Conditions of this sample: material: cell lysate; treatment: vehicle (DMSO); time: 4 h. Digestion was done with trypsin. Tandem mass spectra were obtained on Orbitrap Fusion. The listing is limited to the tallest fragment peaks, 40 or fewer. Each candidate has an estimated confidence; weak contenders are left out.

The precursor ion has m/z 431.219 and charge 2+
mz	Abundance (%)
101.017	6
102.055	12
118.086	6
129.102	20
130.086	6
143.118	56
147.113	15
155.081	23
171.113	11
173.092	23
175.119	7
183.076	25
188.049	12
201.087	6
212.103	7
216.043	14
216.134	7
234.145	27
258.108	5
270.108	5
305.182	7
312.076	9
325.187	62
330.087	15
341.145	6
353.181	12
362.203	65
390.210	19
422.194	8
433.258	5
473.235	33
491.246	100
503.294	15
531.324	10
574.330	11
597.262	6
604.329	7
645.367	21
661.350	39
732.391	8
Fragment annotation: y1 +K = 147.11; y2 +S = 234.15; y3 +A = 305.18; y4 +G = 362.20; y5 +E = 491.25; y6 +I = 604.33; y7 +G = 661.35; y8 +A = 732.39; b2 +EA = 201.09; b3 +G = 258.11; y1-H2O = 129.10; y1-NH3 = 130.09; y2-H2O = 216.13; y5-H2O = 473.24; b2-H2O = 183.08; b4-H2O = 353.18; a1 = 102.06; a2 = 173.09; int GI-CO = 143.12; int GI = 171.11
Sequences that fit:
1) EAGIEGASK [99%]
Monoisotopic mass: 860.4240 Da
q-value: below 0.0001
Source protein: PTS system trehalose-specific IIBC component (treP, C0CXU8)
Species: [Clostridium] asparagiforme
Measured neutral mass: 860.423 Da